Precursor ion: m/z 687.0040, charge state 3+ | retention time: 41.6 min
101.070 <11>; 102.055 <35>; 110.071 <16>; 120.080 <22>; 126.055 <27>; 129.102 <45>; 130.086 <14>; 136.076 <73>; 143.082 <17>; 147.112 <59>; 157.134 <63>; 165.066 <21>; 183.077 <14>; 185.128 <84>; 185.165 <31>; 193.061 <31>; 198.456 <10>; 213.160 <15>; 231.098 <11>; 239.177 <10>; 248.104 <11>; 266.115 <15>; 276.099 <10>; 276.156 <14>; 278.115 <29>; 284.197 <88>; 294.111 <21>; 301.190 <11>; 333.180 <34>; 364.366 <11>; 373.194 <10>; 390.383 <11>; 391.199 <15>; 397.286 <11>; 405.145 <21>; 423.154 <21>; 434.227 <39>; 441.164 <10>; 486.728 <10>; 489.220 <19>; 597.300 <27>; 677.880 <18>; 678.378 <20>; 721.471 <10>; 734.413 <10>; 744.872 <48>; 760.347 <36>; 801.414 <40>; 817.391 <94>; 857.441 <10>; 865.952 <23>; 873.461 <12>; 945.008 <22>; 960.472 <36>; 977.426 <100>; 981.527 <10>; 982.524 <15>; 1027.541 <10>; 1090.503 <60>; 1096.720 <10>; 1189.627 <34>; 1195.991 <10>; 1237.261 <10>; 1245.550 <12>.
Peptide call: (+42.01)-QGTEIDGRSISLYYTGEK
Confidence: secure
Alternative assignments: none close
Molecular formula: C89H139N23O33
Calculated mass: 2057.9906 Da
Mass error: -0.2 ppm
Precursor neutral mass: 2057.990 Da
Order not fixed by the main ion series: Q1-E4, D6-I10, S11-L12
What each peak is:
y1: 147.112
y2: 276.156
y3: 333.180
y4: 434.227
y5: 597.300
y6: 760.347
y8: 960.472
y13++: 744.872
y14++: 801.414
y1-H2O: 129.102
y1-NH3: 130.086
b4-NH3: 441.164
a1: 143.082
imm. Q: 101.070
imm. E: 102.055
imm. Y: 136.076

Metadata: Sample from Homo sapiens. Protease used: trypsin. How were the ions fragmented? By HCD.